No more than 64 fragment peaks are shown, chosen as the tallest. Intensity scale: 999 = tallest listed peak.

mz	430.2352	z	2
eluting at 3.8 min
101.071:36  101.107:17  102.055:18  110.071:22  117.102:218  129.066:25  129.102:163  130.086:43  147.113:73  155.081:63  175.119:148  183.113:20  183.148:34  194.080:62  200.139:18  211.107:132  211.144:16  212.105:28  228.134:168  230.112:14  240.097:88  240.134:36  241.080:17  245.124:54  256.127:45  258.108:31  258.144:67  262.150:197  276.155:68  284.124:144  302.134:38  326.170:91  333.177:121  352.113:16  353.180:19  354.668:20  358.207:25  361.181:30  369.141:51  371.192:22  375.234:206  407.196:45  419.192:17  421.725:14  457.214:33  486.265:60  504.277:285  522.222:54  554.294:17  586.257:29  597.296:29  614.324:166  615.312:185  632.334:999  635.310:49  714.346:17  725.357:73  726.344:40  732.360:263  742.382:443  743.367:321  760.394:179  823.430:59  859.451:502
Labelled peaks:
ion	m/z
y1	175.119
y2	262.150
y3	375.234
y4	504.277
y5	632.334
y6	760.394
b2	228.134
y2-NH3	245.124
y3-NH3	358.207
y4-H2O	486.265
y5-H2O	614.324
y5-NH3	615.312
y6-H2O	742.382
y6-NH3	743.367
b2-NH3	211.107
a2	200.139
parent-NH3++	421.725
internal QE-CO	230.112
internal QE-H2O	240.097
internal QE	258.108
internal QEI-H2O	353.180
internal QEI	371.192
immonium Q	101.071
immonium E	102.055
Top hit: VQQEISR, probability 90%; or VQQELSR, probability 10%
Calculated mass: 858.4559 Da
Mass error: -0.1 ppm
Bond coverage: 6 of 6
Neutral mass: 858.456 Da
Probable co-eluting peptide: KPIDMEK [z=2] - y1 147.113, y2 276.155, y3 407.196, y4 522.222, y5 635.310, b6 714.346, y6 732.360

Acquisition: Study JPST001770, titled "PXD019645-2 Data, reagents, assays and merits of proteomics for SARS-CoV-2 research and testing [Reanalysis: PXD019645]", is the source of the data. Protein cleavage by trypsin. The measurements were made on Orbitrap Fusion Lumos.